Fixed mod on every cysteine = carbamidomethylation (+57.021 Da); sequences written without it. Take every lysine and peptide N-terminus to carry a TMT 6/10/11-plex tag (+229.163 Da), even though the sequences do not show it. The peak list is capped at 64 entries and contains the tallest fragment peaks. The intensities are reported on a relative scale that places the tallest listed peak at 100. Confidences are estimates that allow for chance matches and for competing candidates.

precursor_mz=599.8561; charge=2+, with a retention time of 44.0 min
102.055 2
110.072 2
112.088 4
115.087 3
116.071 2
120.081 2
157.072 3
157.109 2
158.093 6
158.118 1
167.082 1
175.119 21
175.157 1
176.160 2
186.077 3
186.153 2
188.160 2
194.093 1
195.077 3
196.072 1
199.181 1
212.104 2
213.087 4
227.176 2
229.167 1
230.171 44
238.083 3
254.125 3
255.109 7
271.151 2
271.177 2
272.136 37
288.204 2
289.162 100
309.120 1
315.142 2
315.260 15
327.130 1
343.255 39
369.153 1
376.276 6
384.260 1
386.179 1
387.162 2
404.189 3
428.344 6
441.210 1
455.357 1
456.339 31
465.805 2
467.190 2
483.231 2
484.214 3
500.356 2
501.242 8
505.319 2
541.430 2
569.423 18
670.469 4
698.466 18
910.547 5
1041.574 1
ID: LILEPN(+0.98)NR
Estimated confidence: 99%
Runners-up: -
Mods: deamidation on N6
Chemical formula: C50[13C]4H92N13[15N]O16
Calculated mass: 1197.6920 Da
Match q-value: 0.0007
Protein's organism: Mus musculus
Order not fixed by the main ion series: none
Identified fragments:
102.055 2 imm(E)
110.072 2 none
112.088 4 imm(R-NH3)
115.087 3 none
116.071 2 none
120.081 2 none
157.072 3 none
157.109 2 y1-H2O+
158.093 6 y1-NH3+
158.118 1 none
167.082 1 none
175.119 21 y1+
175.157 1 none
176.160 2 none
186.077 3 none
186.153 2 none
188.160 2 none
194.093 1 none
195.077 3 none
196.072 1 none
199.181 1 IL-CO internal
212.104 2 none
213.087 4 PN(+0.98) internal
227.176 2 IL internal
229.167 1 none
230.171 44 tag ion
238.083 3 none
254.125 3 none
255.109 7 none
271.151 2 y2-H2O+
271.177 2 none
272.136 37 y2-NH3+
288.204 2 none
289.162 100 y2+
309.120 1 none
315.142 2 none
315.260 15 a1+
327.130 1 PN(+0.98)N internal
343.255 39 b1+
369.153 1 none
376.276 6 none
384.260 1 none
386.179 1 y3-H2O+
387.162 2 y3-NH3+
404.189 3 y3+
428.344 6 a2+
441.210 1 none
455.357 1 none
456.339 31 b2+
465.805 2 none
467.190 2 none
483.231 2 y4-H2O+
484.214 3 y4-NH3+
500.356 2 none
501.242 8 y4+
505.319 2 none
541.430 2 a3+
569.423 18 b3+
670.469 4 a4+
698.466 18 b4+
910.547 5 b6+
1041.574 1 none

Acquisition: The sample originates from Mus musculus. Conditions of this sample: strain: C57BL/6 background; material: tibialis anterior muscle; health: mixed: healthy and Duchenne muscular dystrophy models; time: 80 weeks of age; multiplexed genotypes: wild type, mdx, mdx52 (3 mice each); fraction: IEF fraction 29. For digestion, trypsin was used. Mass spectrometer Q Exactive, fragmentation HCD.